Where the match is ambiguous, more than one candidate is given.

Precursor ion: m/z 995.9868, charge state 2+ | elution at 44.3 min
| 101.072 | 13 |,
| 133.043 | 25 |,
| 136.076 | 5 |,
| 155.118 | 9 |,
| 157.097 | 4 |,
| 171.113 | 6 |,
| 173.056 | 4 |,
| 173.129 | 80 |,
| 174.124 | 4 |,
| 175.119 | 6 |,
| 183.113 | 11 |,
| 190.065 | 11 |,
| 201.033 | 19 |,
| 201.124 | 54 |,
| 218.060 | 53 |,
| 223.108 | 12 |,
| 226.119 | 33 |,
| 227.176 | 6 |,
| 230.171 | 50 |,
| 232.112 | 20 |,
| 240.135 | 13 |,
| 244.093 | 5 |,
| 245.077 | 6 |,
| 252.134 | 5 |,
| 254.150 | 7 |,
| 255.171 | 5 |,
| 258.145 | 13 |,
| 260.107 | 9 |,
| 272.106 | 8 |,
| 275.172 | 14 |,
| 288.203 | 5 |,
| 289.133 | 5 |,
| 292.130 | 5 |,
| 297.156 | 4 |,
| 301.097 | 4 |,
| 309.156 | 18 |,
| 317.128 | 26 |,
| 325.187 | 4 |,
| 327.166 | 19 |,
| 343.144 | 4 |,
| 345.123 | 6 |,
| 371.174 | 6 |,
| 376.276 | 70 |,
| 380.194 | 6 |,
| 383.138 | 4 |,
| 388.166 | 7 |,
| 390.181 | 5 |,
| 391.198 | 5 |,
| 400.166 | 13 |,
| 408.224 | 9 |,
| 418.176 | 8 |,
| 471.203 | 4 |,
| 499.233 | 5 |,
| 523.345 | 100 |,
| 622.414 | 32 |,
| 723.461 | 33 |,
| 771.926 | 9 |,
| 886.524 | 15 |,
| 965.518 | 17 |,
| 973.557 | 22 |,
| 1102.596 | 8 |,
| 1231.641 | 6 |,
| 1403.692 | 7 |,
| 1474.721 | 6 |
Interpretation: TVGC[+57.0215]VAGDEESYTVFK[+229.1629] [99%]
Modified residues: carbamidomethylation on C4 and a TMT 6/10/11-plex tag on K16 | Elemental formula: C84[13C]4H136N19[15N]O30S | Calculated mass: 1989.9556 Da | Error: +1.7 ppm | Intensity explained: 72% | Cleavages seen: 13 of 15 | From protein: Creatine kinase M-type (Ckm, P07310) | Position in protein: 71-86 | Precursor neutral mass: 1989.959 Da | Order not shown by the fragments: T1-V2, G7-D8
Fragment assignments:
- imm C(cam), 133.043
- imm Y, 136.076
- internal VG, 157.097
- internal VA, 171.113
- internal GD, 173.056
- a2, 173.129
- b2-H2O, 183.113
- internal GC[+57.0215]-CO, 190.065
- b2, 201.124
- internal GC[+57.0215], 218.060
- intact tag, 230.171
- internal C[+57.0215]V-CO, 232.112
- b3-H2O, 240.135
- internal AGD, 244.093
- internal DE, 245.077
- b3, 258.145
- internal C[+57.0215]V, 260.107
- internal VGC[+57.0215], 317.128
- y1, 376.276
- internal GC[+57.0215]VA, 388.166
- a4, 390.181
- b4-H2O, 400.166
- b4, 418.176
- b5-H2O, 499.233
- y2, 523.345
- y3, 622.414
- y4, 723.461
- y5, 886.524
- y6, 973.557
- y7, 1102.596
- y8, 1231.641
- y10, 1403.692
- y11, 1474.721

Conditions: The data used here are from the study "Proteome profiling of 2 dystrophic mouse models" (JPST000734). The sample was obtained from Mus musculus. Sample conditions: strain: C57BL/6 background; material: tibialis anterior muscle; health: mixed: healthy and Duchenne muscular dystrophy models; time: 80 weeks of age; multiplexed genotypes: wild type, mdx, mdx52 (3 mice each); fraction: IEF fraction 28. The proteins were cleaved with trypsin. How were the spectra acquired? On Q Exactive, using HCD.